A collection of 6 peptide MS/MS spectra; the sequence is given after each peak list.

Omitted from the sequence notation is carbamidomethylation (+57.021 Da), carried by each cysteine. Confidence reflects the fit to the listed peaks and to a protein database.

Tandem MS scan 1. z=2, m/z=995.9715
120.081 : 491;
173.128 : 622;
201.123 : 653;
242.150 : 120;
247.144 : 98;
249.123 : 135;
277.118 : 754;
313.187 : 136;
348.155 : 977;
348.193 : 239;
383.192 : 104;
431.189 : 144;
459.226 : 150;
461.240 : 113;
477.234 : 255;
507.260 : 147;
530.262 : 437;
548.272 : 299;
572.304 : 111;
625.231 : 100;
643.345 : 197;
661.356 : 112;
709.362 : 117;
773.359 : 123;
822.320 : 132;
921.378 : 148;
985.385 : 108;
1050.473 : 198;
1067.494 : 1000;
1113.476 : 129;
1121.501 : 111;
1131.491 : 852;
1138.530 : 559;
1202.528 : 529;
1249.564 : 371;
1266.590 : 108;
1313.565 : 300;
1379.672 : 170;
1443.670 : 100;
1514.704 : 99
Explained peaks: {"120.081": "imm(F)", "173.128": "a2", "201.123": "b2", "242.150": "internal LQ", "247.144": "internal VF", "249.123": "internal FE-CO", "277.118": "internal FE", "313.187": "internal ALQ", "348.155": "internal FEA", "348.193": "b3", "459.226": "b4-H2O", "461.240": "internal FEAL", "477.234": "b4", "507.260": "y4", "530.262": "b5-H2O", "548.272": "b5", "572.304": "y5-CH4SO", "643.345": "b6-H2O", "661.356": "b6", "709.362": "y6-CH4SO", "773.359": "y6", "1067.494": "y9-CH4SO", "1113.476": "y9-H2O", "1131.491": "y9", "1138.530": "y10-CH4SO", "1202.528": "y10", "1266.590": "y11-CH4SO", "1313.565": "y11-NH3", "1379.672": "y12-CH4SO", "1443.670": "y12", "1514.704": "y13"}
Best hit: TVFEALQAPTCHENM[+15.9949]VK, 99%
Elemental formula: C85H135N23O28S2

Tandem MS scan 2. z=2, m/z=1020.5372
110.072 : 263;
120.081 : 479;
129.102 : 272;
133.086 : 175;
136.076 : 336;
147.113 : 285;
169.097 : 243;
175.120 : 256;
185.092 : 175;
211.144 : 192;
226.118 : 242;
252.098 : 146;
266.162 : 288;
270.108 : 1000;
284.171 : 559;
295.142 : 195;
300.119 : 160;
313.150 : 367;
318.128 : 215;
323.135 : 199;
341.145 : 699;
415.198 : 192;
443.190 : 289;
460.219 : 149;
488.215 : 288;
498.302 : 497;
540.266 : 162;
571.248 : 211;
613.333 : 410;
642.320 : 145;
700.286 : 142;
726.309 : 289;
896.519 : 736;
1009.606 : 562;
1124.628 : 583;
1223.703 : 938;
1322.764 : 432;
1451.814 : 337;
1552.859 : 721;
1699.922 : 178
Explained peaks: {"110.072": "imm(H)", "120.081": "imm(F)", "129.102": "y1-H2O", "147.113": "y1", "169.097": "internal PA", "226.118": "internal GPA", "252.098": "b3-H2O", "266.162": "y2-H2O", "270.108": "b3", "284.171": "y2", "313.150": "a4", "323.135": "b4-H2O", "341.145": "b4", "460.219": "a5", "488.215": "b5", "498.302": "y4", "571.248": "b6-H2O", "613.333": "y5", "700.286": "b7-H2O", "896.519": "y8", "1009.606": "y9", "1124.628": "y10", "1223.703": "y11", "1322.764": "y12", "1451.814": "y13", "1552.859": "y14", "1699.922": "y15"}
Best hit: DGPAFTEVVDIGLLDTLHK, 99%
Elemental formula: C92H146N22O30; Species: Spodoptera frugiperda

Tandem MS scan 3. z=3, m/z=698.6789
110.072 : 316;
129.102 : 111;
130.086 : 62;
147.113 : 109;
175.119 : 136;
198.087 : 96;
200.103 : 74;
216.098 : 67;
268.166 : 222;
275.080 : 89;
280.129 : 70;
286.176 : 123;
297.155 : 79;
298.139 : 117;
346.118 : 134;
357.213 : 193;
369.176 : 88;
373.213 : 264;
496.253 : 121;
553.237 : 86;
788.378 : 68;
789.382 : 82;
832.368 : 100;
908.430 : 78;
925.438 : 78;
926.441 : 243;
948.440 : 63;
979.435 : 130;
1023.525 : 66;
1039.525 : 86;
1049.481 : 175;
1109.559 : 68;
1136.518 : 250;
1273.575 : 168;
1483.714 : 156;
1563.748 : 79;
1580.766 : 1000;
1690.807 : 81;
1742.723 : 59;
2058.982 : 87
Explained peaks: {"110.072": "imm(H)", "175.119": "y1", "198.087": "b2-H2O", "200.103": "internal AQ", "216.098": "b2", "297.155": "b3-H2O", "298.139": "b3-NH3", "369.176": "b4-NH3", "496.253": "b5-H2O", "788.378": "b16-NH3++", "948.440": "y9", "1049.481": "y10", "1136.518": "y11", "1273.575": "y12", "1483.714": "y14", "1563.748": "y15-NH3", "1580.766": "y15", "1690.807": "y16-H2O"}
Best hit: QSVAQPPLHSTSSNSAEPTR, 90%
Elemental formula: C86H140N28O33

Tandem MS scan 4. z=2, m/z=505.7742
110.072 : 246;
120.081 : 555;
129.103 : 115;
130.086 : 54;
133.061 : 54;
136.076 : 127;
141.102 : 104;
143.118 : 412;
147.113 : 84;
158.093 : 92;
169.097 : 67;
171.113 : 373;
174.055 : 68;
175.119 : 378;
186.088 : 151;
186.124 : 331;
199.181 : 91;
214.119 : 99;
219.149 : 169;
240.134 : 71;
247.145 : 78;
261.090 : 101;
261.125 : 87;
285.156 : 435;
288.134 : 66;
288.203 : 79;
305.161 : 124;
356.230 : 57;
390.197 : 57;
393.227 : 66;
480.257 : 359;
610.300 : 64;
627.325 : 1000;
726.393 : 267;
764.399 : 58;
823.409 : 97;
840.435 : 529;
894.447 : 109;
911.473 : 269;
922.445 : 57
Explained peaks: {"120.081": "imm(F)", "143.118": "a2", "158.093": "y1-NH3", "171.113": "b2", "175.119": "y1", "186.088": "internal AN", "186.124": "internal NV-CO", "214.119": "internal NV", "219.149": "internal VF-CO", "247.145": "internal VF", "285.156": "b3", "305.161": "y2-NH3", "393.227": "y3", "480.257": "y4", "610.300": "y5-NH3", "627.325": "y5", "726.393": "y6", "823.409": "y7-NH3", "840.435": "y7", "894.447": "y8-NH3", "911.473": "y8"}
Best hit: VANVFSAFR, 99%
Elemental formula: C47H71N13O12

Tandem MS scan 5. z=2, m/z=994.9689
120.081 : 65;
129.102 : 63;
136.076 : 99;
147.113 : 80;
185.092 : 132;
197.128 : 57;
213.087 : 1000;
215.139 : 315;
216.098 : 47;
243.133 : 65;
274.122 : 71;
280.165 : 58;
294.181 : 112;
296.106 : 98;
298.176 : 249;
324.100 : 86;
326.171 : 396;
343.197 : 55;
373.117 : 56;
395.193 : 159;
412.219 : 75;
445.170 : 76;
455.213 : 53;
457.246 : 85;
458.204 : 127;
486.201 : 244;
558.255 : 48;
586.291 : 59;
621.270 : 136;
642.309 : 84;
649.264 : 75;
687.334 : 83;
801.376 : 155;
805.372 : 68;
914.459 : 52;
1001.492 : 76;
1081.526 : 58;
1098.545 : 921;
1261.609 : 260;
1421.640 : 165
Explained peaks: {"120.081": "imm(F)", "129.102": "y1-H2O", "136.076": "imm(Y)", "147.113": "y1", "185.092": "internal PS", "213.087": "internal PD", "215.139": "a2", "216.098": "internal NT", "243.133": "b2", "274.122": "internal IC", "280.165": "internal PSI-H2O", "294.181": "y2", "296.106": "internal CY-CO", "298.176": "internal PSI", "324.100": "internal CY", "326.171": "internal IPD", "412.219": "internal PSIN", "455.213": "b4", "457.246": "y3", "486.201": "internal PDIC", "586.291": "y4", "642.309": "internal PSINTE", "649.264": "internal PDICY", "687.334": "y5", "801.376": "y6", "914.459": "y7", "1001.492": "y8", "1081.526": "y9-NH3", "1098.545": "y9", "1261.609": "y10", "1421.640": "y11"}
Best hit: EIPDICYPSINTEYFK, 99%
Elemental formula: C91H133N19O29S; Species: Spodoptera frugiperda

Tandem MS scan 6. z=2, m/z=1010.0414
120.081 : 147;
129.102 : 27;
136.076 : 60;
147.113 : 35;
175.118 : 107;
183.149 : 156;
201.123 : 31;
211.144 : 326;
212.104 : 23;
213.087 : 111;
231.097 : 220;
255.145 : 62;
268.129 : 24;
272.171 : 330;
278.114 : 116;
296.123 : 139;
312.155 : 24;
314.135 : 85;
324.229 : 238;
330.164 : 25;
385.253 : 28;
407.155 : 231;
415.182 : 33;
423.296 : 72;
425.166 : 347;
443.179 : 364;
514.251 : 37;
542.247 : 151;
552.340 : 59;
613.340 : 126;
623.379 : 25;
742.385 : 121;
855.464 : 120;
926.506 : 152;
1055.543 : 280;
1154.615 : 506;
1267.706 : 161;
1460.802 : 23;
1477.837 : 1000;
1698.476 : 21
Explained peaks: {"175.118": "y1", "183.149": "internal PL-CO", "211.144": "internal PL", "213.087": "b2", "231.097": "internal TE", "255.145": "y2-NH3", "272.171": "y2", "296.123": "b3-H2O", "312.155": "internal TEV-H2O", "314.135": "b3", "324.229": "internal PLI", "330.164": "internal TEV", "385.253": "y3", "415.182": "a4", "423.296": "internal VPLI", "425.166": "b4-H2O", "443.179": "b4", "514.251": "a5", "542.247": "b5", "552.340": "internal PLIVE", "613.340": "y5", "623.379": "internal PLIVEA", "742.385": "y6", "855.464": "y7", "926.506": "y8", "1055.543": "y9", "1154.615": "y10", "1267.706": "y11", "1460.802": "y13-NH3", "1477.837": "y13"}
Best hit: [-17.0265]-QTTEVPLIVEALENNLPR, 99%
Elemental formula: C89H147N23O30

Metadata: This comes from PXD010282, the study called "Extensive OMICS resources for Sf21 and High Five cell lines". The study covers Spodoptera frugiperda and Trichoplusia ni. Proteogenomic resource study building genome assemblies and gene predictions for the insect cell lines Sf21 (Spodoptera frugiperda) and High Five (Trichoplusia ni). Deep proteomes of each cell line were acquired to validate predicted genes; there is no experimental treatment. For digestion, trypsin was used. Processing: isotope clusters collapsed and converted to charge 1; other peaks left as measured.